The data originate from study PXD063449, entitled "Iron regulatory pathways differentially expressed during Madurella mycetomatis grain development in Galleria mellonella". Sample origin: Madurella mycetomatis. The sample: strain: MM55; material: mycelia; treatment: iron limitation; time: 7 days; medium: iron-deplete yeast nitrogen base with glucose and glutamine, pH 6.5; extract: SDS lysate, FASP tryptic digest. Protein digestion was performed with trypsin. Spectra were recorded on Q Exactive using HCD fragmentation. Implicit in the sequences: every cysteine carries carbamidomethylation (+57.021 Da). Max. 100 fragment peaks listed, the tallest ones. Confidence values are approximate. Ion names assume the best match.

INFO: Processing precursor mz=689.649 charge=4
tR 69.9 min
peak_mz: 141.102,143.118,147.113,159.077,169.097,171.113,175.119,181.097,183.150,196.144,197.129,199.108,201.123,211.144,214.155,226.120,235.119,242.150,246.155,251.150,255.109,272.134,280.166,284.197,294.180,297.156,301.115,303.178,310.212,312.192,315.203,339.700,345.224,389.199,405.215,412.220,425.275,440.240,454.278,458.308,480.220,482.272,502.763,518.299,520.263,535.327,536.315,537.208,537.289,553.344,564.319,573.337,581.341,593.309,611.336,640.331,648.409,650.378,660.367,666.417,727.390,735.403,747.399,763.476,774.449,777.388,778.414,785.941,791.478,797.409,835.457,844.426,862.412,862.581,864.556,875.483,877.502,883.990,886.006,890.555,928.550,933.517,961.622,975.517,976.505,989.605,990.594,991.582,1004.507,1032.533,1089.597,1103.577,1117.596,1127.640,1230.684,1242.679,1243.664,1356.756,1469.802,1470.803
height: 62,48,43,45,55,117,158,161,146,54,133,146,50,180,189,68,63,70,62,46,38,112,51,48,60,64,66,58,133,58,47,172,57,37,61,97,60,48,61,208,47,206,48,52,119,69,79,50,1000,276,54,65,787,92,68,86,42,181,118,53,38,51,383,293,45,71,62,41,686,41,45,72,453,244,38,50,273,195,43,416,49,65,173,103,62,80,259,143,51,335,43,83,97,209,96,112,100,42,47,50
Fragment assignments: y(1) 175.119; y(2) 303.178; y(3) 440.240; y(4) 537.289; y(5) 650.378; y(7) 877.502; y(8) 990.594; y(9) 1127.640; y(9)++ 564.319; y(10) 1242.679; y(12) 1469.802; y(12)++ 735.403; y(14)++ 835.457; y(15)++ 883.990; y(16)++ 933.517; b(2) 272.134; b(4) 482.272; b(5) 581.341; b(6)++ 339.700; b(7) 791.478; b(8) 890.555; b(9) 989.605; y(4)-NH3 520.263; y(15)-NH3++ 875.483; b(2)-NH3 255.109; b(7)-NH3 774.449; b(10)-NH3++ 535.327; a(4) 454.278; a(5) 553.344; a(9) 961.622; PT-CO internal 171.113; PT-H2O internal 181.097; PL-CO internal 183.150; VP internal 197.129; PT internal 199.108; TV internal 201.123; PL internal 211.144; PH internal 235.119; HL internal 251.150; PLV internal 310.212; PTVN internal 412.220; NLDH internal 480.220; PTVNLD internal 640.331; y(12) isotope 1470.803
Shortlist:
* RDPLVPLVVPTVNLDHLNLIPHQR | confident, 99%
Elemental formula: C125H207N37O33
Theoretical neutral mass: 2754.5657 Da
Explained intensity: 59%
Bonds covered: 18 of 23
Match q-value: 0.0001
Protein match: Aspartate-semialdehyde dehydrogenase (MMYC01_207305, A0A175VYF7)
Protein's organism: Madurella mycetomatis
Order not shown by the fragments: R1-D2, P3-L4, T11-V12, N13-L14, N18-L19